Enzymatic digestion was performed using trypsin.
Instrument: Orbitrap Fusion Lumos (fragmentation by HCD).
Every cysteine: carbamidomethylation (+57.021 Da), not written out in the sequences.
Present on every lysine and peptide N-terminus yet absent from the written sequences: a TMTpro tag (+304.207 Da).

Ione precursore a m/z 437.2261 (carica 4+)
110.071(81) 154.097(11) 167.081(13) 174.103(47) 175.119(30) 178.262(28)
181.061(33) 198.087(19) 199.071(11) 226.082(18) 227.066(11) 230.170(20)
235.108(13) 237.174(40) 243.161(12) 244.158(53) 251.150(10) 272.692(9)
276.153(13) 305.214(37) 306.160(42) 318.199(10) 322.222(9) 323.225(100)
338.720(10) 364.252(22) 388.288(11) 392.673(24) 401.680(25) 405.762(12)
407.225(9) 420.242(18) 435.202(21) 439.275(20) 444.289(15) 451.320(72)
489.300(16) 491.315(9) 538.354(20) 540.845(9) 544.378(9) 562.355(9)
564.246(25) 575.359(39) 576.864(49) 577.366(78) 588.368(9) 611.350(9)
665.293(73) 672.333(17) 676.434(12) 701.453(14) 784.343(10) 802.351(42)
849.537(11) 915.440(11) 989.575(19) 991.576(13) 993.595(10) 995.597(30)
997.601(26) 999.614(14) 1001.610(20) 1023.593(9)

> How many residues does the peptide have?
Length: 12 residues.

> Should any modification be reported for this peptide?
No, none to report.

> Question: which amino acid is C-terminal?
R, arginine.

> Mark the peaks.
m/z 110.071: imm(H)
m/z 175.119: y1
m/z 305.214: whole tag
m/z 306.160: y2
m/z 392.673: y6-H2O 2+
m/z 401.680: y6 2+
m/z 435.202: y3
m/z 564.246: y4
m/z 665.293: y5
m/z 784.343: y6-H2O
m/z 802.351: y6
m/z 915.440: y7

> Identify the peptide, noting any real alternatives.
QDPSVLHTEEMR (prob. 0.99)

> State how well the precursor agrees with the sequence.
The m/z should be 437.2257 in theory, so the error is +0.8 ppm.

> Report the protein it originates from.
Hsc70-interacting protein (St13, Q99L47), residues 18 to 29.